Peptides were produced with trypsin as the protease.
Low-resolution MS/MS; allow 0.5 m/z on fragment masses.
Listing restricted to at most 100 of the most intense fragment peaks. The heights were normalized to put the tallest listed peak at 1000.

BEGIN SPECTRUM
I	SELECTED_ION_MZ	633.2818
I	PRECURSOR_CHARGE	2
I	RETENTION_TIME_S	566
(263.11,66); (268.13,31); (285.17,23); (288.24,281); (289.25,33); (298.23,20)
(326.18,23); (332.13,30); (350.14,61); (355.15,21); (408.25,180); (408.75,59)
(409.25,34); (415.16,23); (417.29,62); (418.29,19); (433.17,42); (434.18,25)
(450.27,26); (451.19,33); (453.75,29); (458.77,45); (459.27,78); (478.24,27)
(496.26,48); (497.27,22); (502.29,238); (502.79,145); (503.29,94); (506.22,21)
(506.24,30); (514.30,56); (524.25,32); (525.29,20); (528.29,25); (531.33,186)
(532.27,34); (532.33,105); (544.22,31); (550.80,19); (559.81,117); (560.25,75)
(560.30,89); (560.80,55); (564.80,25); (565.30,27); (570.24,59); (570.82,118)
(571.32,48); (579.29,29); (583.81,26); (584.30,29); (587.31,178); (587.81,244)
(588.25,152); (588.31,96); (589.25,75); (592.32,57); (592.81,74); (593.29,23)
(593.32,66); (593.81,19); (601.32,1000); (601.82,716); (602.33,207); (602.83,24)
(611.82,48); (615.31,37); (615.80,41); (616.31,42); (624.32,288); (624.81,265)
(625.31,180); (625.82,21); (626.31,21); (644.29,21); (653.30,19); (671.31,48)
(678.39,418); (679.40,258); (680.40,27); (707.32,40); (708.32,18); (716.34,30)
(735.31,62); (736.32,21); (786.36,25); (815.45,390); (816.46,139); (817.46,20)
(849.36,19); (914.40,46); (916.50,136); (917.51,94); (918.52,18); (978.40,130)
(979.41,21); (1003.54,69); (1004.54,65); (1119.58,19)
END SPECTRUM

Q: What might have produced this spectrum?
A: M[+15.9949]DSTHFNEIR
Assignment confidence: 0.99

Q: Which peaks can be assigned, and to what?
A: y5 (678.39); y6 (815.45); precursor-H2O^2+ (624.32); y2 (288.24); y8^2+ (502.29); y4 (531.33); y6^2+ (408.25); b5 (588.25); y6 13C (816.46); y7 (916.50); b8 (978.40); y9^2+ (559.81); y7 13C (917.51); y8 (1003.54); b2 (263.11); b6 (735.31); y3 (417.29); b3 (350.14); b5-H2O (570.24); y4-NH3 (514.30); b4-H2O (433.17); a6 (707.32); y4 13C (532.27); b4 (451.19); b3-H2O (332.13); b6 13C (736.32); b8 13C (979.41); b7 (849.36); y3 13C (418.29)

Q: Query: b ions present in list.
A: b2, b3, b4, b5, b6, b7 and b8.

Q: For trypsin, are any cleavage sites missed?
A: None present.

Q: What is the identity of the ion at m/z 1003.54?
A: The ion y8 gives the peak at m/z 1003.54; it corresponds to the last 8 residues (STHFNEIR), charge 1+.